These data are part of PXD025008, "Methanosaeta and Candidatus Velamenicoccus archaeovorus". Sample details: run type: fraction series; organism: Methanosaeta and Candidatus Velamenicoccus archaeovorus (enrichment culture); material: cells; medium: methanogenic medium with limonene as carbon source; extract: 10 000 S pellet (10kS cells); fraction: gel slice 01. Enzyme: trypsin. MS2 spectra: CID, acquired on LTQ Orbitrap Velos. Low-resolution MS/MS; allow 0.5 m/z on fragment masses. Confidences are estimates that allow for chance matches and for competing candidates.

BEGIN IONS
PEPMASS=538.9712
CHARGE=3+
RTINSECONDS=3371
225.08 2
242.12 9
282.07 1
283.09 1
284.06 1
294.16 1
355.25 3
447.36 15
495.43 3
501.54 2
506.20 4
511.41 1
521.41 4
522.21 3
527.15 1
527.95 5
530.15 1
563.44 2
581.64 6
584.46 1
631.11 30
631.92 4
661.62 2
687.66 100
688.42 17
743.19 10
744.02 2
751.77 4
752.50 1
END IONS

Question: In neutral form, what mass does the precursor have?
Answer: 1613.892 Da, the result of (m/z minus 1.00728) times 3.

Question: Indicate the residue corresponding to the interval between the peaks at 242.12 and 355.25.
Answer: Taking the difference yields 113.13, in agreement with leucine or isoleucine (L/I), residue mass 113.08.

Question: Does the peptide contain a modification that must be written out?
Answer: None to report.

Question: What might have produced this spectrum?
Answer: LQIVAPVREWEFK
Chance of being right: 99%
Could also be: none

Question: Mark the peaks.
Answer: 225.08 b2-17; 242.12 b2; 355.25 b3; 501.54 y12^3; 581.64 y9^2; 631.11 y10^2; 687.66 y11^2; 751.77 y12^2

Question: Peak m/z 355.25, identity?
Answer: Peak m/z 355.25 -> b3: the first 3 residues (LQI), charge 1+.

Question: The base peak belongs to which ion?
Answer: m/z 687.66 is identified as y11^2, representing the last 11 residues (IVAPVREWEFK), charge 2+.

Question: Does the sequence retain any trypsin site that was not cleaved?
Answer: 1 missed, following R8.